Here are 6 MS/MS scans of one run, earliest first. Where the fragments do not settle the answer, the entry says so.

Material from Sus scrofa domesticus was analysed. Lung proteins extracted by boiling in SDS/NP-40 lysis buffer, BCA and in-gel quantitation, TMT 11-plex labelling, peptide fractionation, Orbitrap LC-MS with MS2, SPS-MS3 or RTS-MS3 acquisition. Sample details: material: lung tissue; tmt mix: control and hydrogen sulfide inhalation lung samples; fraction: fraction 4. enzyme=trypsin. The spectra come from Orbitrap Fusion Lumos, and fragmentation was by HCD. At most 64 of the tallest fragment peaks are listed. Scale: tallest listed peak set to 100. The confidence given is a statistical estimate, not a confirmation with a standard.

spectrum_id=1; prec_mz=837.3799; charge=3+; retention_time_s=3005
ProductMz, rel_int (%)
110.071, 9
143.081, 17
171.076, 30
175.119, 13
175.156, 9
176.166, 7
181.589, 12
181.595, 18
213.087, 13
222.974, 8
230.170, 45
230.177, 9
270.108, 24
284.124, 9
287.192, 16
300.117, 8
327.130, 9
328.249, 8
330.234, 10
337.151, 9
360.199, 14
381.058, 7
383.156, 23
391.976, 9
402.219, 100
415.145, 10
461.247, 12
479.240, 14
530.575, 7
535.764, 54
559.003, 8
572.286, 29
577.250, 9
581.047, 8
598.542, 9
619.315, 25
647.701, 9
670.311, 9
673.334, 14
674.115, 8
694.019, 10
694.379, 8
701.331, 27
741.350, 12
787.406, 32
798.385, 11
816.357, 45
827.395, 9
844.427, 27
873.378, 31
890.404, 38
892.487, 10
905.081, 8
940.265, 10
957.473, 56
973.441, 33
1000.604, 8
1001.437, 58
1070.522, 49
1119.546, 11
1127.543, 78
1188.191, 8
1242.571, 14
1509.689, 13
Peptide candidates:
  [TMT6plex]-GDP[Oxidation]GEDGQP[Oxidation]GPDGP[Oxidation]P[Oxidation]GPAGTTGQR	0.70
Precursor neutral mass: 2509.118 Da
Annotation: 143.081 (internal-P[Oxidation]G-CO), 171.076 (internal-P[Oxidation]G), 175.119 (y(1)), 213.087 (internal-PD), 230.170 (intact tag), 270.108 (internal-GPD), 284.124 (internal-GP[Oxidation]P[Oxidation]), 287.192 (b(1)), 300.117 (internal-P[Oxidation]GE), 327.130 (internal-GPDG), 360.199 (y(3)), 383.156 (internal-P[Oxidation]GPD), 402.219 (b(2)), 415.145 (internal-DP[Oxidation]GE), 461.247 (y(4)), 479.240 (y(10)(2+)), 535.764 (y(11)(2+)), 572.286 (b(4)), 619.315 (y(6)), 670.311 (y(14)(2+)), 673.334 (a(5)), 701.331 (b(5)), 787.406 (y(8)), 816.357 (b(6)), 827.395 (y(9)-NH3), 844.427 (y(9)), 873.378 (b(7)), 957.473 (y(10)), 973.441 (a(8)), 1001.437 (b(8)), 1070.522 (y(11)), 1127.543 (y(12)), 1242.571 (y(13)), 1509.689 (y(16))

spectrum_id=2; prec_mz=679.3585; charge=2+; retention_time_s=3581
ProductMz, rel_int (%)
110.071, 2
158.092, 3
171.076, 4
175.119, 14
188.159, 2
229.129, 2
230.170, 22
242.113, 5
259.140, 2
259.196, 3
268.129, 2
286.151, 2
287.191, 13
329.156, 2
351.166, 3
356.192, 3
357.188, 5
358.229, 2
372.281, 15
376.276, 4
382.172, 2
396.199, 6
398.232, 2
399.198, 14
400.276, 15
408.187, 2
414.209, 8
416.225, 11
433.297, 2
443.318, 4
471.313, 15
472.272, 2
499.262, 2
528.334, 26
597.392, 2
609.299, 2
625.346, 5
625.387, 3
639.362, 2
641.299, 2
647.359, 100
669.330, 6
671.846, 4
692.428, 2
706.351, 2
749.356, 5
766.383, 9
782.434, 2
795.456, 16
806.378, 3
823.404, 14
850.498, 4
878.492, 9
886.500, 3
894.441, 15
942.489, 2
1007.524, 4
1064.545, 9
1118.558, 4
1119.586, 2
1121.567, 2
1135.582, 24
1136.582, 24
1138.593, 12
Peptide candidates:
  [TMT6plex]-GLAGPP[Oxidation]GM[Oxidation]P[Oxidation]GAR	0.75
Precursor neutral mass: 1356.702 Da
Annotation: 158.092 (y(1)-NH3), 175.119 (y(1)), 229.129 (y(2)-NH3), 230.170 (intact tag), 242.113 (internal-P[Oxidation]GA), 259.196 (a(1)), 268.129 (internal-GPP[Oxidation]), 286.151 (y(3)-NH3), 287.191 (b(1)), 372.281 (a(2)), 399.198 (y(4)-NH3), 400.276 (b(2)), 416.225 (y(4)), 443.318 (a(3)), 471.313 (b(3)), 499.262 (y(5)-CH4SO), 528.334 (b(4)), 597.392 (a(5)), 625.387 (b(5)), 647.359 (prec-CH4SO(2+)), 669.330 (y(7)-CH4SO), 766.383 (y(8)-CH4SO), 795.456 (b(7)), 823.404 (y(9)-CH4SO), 878.492 (b(8)-CH4SO), 894.441 (y(10)-CH4SO), 942.489 (b(8)), 1007.524 (y(11)-CH4SO)

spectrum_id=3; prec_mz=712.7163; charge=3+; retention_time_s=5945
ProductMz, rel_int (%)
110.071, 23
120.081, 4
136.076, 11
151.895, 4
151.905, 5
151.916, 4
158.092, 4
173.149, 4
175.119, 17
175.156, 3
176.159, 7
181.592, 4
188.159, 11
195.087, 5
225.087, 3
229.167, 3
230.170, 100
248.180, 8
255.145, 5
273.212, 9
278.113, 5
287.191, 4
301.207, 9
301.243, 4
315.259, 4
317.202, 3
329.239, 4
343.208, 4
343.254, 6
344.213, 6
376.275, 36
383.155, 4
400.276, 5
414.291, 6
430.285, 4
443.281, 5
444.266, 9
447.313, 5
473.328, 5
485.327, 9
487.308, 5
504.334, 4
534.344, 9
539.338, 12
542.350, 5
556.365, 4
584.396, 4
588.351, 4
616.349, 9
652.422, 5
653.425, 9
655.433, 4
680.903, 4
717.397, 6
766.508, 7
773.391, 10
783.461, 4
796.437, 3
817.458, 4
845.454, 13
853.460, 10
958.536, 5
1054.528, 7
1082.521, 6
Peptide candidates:
  [TMT6plex]-GLSETQITSHGFDGTK[TMT6plex]	0.99
Intensity explained: 46% | Precursor neutral mass: 2135.127 Da | Specificity: one end was not made by the enzyme
Annotation: 110.071 (immonium H), 120.081 (immonium F), 230.170 (intact tag), 287.191 (b(1)), 376.275 (y(1)), 400.276 (b(2)), 487.308 (b(3)), 534.344 (y(3)), 588.351 (a(4)), 616.349 (b(4)), 717.397 (b(5)), 796.437 (y(5)), 817.458 (a(6)), 845.454 (b(6)), 853.460 (y(6)), 958.536 (b(7))

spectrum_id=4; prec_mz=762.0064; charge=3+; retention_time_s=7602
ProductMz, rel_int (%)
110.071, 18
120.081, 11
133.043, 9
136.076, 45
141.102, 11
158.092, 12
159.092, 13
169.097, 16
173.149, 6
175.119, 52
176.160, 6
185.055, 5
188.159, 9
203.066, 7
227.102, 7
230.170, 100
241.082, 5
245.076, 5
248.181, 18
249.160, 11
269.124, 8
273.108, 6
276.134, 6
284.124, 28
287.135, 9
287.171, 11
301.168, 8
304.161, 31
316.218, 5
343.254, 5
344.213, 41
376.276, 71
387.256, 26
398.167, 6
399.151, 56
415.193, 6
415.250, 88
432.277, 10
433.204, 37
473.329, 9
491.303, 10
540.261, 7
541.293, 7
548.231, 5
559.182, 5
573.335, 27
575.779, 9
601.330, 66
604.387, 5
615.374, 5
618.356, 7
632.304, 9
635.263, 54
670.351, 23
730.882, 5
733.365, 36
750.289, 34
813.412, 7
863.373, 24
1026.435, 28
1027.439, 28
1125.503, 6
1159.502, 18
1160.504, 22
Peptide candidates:
  [TMT6plex]-NAWC[Carbamidomethyl]PADDVYLDSDEER	0.99
Intensity explained: 71% | Precursor neutral mass: 2282.997 Da | Specificity: one end was not made by the enzyme
Annotation: 133.043 (immonium C(cam)), 136.076 (immonium Y), 141.102 (internal-PA-CO), 158.092 (y(1)-NH3), 159.092 (immonium W), 169.097 (internal-PA), 175.119 (y(1)), 185.055 (internal-DS-H2O), 203.066 (internal-DS), 230.170 (intact tag), 245.076 (internal-DE), 284.124 (internal-PAD), 287.135 (y(2)-NH3), 304.161 (y(2)), 316.218 (a(1)), 344.213 (b(1)), 387.256 (a(2)), 399.151 (internal-PADD), 415.193 (y(3)-H2O), 415.250 (b(2)), 433.204 (y(3)), 548.231 (y(4)), 573.335 (a(3)), 601.330 (b(3)), 635.263 (y(5)), 750.289 (y(6)), 863.373 (y(7)), 1026.435 (y(8)), 1027.439 (y(8) isotope), 1125.503 (y(9)), 1159.502 (b(8)), 1160.504 (b(8) isotope)

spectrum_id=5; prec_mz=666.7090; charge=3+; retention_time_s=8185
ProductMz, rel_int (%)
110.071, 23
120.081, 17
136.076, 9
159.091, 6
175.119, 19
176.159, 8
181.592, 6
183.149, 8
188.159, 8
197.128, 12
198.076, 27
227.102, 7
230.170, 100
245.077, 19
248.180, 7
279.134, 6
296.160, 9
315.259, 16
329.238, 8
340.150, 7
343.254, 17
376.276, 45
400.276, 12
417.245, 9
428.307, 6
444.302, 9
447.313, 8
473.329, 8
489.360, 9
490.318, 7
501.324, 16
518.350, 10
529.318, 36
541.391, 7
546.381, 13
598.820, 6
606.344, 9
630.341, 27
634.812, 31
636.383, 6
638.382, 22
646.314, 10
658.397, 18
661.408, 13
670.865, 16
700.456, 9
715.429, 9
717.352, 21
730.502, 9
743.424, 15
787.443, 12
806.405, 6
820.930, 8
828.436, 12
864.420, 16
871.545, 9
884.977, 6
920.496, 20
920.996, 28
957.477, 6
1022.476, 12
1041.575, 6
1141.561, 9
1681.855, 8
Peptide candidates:
  [TMT6plex]-LTVDEAVSSDLVAAK[TMT6plex], carrying a sodium ion in place of a proton (+21.982 Da) at an undetermined site	0.90
Precursor neutral mass: 1997.105 Da
Annotation: 230.170 (intact tag), 315.259 (a(1)), 343.254 (b(1)), 376.276 (y(1)), 444.302 (b(2)), 447.313 (y(2)), 501.324 (y(3)-NH3), 518.350 (y(3)), 606.344 (y(10)(2+)), 658.397 (b(4)), 670.865 (y(11)(2+)), 730.502 (y(5)), 787.443 (b(5)), 828.436 (y(14)(2+)), 1041.575 (y(8))

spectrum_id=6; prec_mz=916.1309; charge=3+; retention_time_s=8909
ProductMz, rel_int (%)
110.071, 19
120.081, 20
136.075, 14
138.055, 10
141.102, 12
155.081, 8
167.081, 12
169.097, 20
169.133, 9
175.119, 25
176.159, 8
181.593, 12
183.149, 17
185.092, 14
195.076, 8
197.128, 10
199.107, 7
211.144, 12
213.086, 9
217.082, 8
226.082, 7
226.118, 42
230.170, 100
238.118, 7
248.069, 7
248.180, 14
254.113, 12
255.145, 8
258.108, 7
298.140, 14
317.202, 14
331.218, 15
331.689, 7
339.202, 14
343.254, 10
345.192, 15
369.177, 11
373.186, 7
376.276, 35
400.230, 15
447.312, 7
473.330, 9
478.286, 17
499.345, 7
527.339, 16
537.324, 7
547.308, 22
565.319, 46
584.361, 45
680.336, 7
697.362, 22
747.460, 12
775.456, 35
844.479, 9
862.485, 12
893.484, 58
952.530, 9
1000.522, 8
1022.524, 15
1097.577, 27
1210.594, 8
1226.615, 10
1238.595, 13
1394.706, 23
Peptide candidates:
  [TMT6plex]-TFSPISC[Carbamidomethyl]SELPAGFEPVPAEAGPR at M+1	0.99
Intensity explained: 56% | Precursor neutral mass: 2745.371 Da (M+1 peak)
Annotation: 120.081 (immonium F), 175.119 (y(1)), 226.118 (internal-PAG), 230.170 (intact tag), 255.145 (y(2)-NH3), 258.108 (internal-EAG), 298.140 (internal-PAE), 331.218 (b(1)), 339.202 (internal-LPAG), 369.177 (internal-PAEA), 373.186 (internal-PAGF), 400.230 (y(4)), 478.286 (b(2)), 537.324 (a(3)), 547.308 (b(3)-H2O), 565.319 (b(3)), 680.336 (y(7)-NH3), 697.362 (y(7)), 747.460 (a(5)), 775.456 (b(5)), 844.479 (b(6)-H2O), 862.485 (b(6)), 893.484 (y(9)), 1022.524 (b(7)), 1210.594 (a(9)), 1226.615 (y(12)), 1238.595 (b(9)), 1394.706 (y(14))